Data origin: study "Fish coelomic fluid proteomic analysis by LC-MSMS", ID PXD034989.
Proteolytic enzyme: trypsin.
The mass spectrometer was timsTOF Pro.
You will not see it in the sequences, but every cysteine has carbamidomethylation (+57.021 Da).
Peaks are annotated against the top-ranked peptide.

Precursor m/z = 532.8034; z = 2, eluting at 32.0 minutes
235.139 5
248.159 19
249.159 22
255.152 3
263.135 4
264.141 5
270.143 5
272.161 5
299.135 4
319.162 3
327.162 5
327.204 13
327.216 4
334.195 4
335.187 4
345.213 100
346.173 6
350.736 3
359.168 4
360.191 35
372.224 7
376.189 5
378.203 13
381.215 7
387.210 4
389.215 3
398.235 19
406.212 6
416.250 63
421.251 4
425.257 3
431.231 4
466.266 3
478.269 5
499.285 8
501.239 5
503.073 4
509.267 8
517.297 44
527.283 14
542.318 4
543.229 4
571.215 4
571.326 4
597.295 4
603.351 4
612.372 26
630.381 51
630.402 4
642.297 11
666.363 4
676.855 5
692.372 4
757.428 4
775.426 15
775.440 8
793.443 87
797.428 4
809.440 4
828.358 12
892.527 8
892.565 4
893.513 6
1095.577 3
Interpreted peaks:
| m/z | ion |
|---|---|
| 345.213 | y3 |
| 793.443 | y7 |
| 416.250 | y4 |
| 630.381 | y6 |
| 517.297 | y5 |
| 360.191 | internal YLT-H2O |
| 612.372 | y6-H2O |
| 398.235 | y4-H2O |
| 248.159 | y2 |
| 378.203 | internal YLT |
| 327.204 | y3-H2O |
| 775.440 | y7-H2O |
| 499.285 | y5-H2O |
| 272.161 | b3 |
| 270.143 | internal TAP |
Proposed sequence: ATVYLTAPTK
Match confidence: 99%
Formula: C49H81N11O15
Precursor error: +0.8 ppm
Intensity explained: 65%
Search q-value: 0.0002